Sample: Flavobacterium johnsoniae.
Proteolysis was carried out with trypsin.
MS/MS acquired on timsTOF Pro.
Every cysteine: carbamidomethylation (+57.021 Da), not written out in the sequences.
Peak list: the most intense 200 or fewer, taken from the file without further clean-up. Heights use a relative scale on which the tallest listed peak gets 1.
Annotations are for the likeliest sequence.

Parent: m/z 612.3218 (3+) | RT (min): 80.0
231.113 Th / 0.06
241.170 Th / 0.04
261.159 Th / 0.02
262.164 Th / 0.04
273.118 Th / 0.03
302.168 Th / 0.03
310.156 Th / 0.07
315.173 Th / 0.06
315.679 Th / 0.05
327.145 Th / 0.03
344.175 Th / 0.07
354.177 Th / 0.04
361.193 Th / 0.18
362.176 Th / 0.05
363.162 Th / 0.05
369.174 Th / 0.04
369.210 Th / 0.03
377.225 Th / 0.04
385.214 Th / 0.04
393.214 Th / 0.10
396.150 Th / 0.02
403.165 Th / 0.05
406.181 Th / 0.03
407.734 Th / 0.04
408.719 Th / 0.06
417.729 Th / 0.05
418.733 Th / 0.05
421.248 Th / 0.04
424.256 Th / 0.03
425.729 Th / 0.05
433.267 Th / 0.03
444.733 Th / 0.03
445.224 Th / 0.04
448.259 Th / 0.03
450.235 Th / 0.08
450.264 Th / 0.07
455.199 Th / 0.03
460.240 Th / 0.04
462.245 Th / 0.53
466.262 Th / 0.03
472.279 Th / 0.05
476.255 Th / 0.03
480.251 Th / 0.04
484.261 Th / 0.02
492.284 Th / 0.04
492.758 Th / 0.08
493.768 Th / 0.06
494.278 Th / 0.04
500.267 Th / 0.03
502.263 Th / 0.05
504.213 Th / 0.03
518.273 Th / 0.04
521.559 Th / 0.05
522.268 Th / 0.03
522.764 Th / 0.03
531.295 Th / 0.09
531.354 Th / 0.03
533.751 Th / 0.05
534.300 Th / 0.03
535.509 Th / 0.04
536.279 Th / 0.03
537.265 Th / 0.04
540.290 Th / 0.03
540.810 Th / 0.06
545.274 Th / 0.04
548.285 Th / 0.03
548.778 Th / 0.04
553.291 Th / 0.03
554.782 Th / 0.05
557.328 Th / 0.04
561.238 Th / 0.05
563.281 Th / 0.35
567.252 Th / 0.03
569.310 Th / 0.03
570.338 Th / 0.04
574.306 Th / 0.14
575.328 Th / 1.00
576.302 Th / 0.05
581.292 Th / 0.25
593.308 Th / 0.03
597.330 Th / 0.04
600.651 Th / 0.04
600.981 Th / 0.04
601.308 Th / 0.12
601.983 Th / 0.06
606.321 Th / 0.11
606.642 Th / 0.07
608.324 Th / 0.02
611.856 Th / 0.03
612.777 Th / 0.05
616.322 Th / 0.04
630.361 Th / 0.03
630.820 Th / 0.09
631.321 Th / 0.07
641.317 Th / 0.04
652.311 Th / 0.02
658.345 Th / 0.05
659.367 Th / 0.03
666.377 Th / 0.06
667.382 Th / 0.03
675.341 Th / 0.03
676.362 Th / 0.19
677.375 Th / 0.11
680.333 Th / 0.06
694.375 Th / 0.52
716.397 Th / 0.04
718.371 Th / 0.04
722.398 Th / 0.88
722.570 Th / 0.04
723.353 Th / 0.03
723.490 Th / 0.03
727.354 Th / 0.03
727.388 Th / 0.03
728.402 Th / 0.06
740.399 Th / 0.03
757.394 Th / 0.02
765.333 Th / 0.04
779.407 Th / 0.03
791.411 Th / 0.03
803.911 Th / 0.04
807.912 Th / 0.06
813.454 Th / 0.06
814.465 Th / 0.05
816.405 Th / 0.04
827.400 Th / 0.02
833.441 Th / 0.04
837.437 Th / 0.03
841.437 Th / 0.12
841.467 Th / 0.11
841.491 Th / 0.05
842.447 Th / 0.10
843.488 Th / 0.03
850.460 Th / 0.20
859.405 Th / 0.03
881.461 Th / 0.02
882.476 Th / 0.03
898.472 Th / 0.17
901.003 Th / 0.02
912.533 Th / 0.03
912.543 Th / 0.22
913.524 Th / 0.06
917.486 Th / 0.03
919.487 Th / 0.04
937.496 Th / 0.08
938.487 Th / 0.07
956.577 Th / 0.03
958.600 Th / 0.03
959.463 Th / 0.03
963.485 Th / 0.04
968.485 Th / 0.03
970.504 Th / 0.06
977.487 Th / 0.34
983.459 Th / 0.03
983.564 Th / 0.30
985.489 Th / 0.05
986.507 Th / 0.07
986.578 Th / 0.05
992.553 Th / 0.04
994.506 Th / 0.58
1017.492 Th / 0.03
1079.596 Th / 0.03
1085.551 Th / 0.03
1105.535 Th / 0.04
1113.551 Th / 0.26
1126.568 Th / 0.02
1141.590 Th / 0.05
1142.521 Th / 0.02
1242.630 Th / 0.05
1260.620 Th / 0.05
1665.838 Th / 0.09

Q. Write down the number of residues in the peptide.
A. Residue count: 16.

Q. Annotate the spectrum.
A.
361.193	y2 +WR
462.245	y3 +T
575.328	y4 +L
722.398	y5 +F
850.460	y6 +Q
425.729	y6 2+
937.496	y7 +S
994.506	y8 +G
1141.590	y9 +F
393.214	b4
581.292	b6 +TS
694.375	b7 +L
841.437	b8 +F
898.472	b9 +G
985.489	b10 +S
1113.551	b11 +Q
1260.620	b12 +F
344.175	y2-NH3
445.224	y3-NH3
557.328	y4-H2O
833.441	y6-NH3
919.487	y7-H2O
460.240	y7-H2O 2+
977.487	y8-NH3
476.255	b5-H2O
563.281	b6-H2O
676.362	b7-H2O
1242.630	b12-H2O
666.377	a7
813.454	a8
606.321	parent-H2O 3+
606.642	parent-NH3 3+
261.159	internal LF
273.118	internal GSQ
302.168	internal TSL
500.267	internal PTTSL
548.285	internal FLTW
667.382	a7 isotope
842.447	b8 isotope

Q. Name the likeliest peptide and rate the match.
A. PPPTTSLFGSQFLTWR
Confidence: confident, 99%
Could also be: none in contention

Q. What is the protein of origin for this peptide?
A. Type 2A encapsulin shell protein SrpI-like domain-containing protein (BKM63_22530, A0A1J7BM09), residues 197 to 212; the same sequence is also encoded elsewhere (other genes: 1).